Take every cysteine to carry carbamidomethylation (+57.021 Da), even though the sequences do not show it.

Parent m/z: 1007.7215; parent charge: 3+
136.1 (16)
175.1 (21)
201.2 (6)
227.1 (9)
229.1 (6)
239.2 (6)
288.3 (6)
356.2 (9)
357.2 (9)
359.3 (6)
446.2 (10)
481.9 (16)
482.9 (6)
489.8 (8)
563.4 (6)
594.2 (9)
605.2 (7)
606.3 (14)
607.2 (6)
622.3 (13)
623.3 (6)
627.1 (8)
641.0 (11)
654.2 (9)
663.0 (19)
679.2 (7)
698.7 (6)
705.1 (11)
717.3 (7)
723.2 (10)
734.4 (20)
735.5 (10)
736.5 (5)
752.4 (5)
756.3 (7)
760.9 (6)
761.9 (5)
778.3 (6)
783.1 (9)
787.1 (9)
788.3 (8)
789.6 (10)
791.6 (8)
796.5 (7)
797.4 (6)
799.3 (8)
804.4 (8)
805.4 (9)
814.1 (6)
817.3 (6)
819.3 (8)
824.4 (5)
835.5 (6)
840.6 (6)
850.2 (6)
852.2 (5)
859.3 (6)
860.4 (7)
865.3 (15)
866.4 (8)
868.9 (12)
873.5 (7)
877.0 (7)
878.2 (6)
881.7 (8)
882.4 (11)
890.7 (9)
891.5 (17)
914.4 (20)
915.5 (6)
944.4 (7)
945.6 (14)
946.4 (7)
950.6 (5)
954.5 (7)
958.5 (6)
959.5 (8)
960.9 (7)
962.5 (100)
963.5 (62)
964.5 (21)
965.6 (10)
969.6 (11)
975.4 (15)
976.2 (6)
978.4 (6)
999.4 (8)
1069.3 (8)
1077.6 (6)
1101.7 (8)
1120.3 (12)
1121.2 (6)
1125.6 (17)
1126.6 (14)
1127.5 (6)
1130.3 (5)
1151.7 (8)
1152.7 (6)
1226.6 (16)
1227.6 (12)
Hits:
  S[+79.9663]DEEHT[+79.9663]FETADAGSSATYPMQCSALR (0.45)
  S[+79.9663]DEEHTFET[+79.9663]ADAGSSATYPMQCSALR (0.20)
  SDEEHT[+79.9663]FET[+79.9663]ADAGSSATYPMQCSALR (0.10)
  another sequence or form (0.25)
Neutral mass: 3020.143 Da
Explained peaks (top candidate): 175.1 is y1 | 288.3 is y2 | 359.3 is y3 | 446.2 is y4 | 606.3 is y5 | 734.4 is y6 | 865.3 is y7 | 962.5 is y8 | 481.9 is y8++ | 1125.6 is y9 | 1226.6 is y10 | 859.3 is b6 | 654.2 is b10++ | 819.3 is b14++ | 717.3 is y6-NH3 | 999.4 is y19-H2O++ | 663.0 is b11-H3PO4++ | 975.4 is precursor-H3PO4+++ | 136.1 is immonium Y | 607.2 is y5 M+1 | 735.5 is y6 M+1 | 866.4 is y7 M+1 | 963.5 is y8 M+1 | 1126.6 is y9 M+1 | 1227.6 is y10 M+1

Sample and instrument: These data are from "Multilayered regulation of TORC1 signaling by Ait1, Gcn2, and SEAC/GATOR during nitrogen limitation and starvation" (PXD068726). The sample was obtained from Saccharomyces cerevisiae. The peptides result from digestion with trypsin. The data come from Orbitrap Fusion Lumos. Fragments were measured at unit resolution, so match them within 0.5 m/z.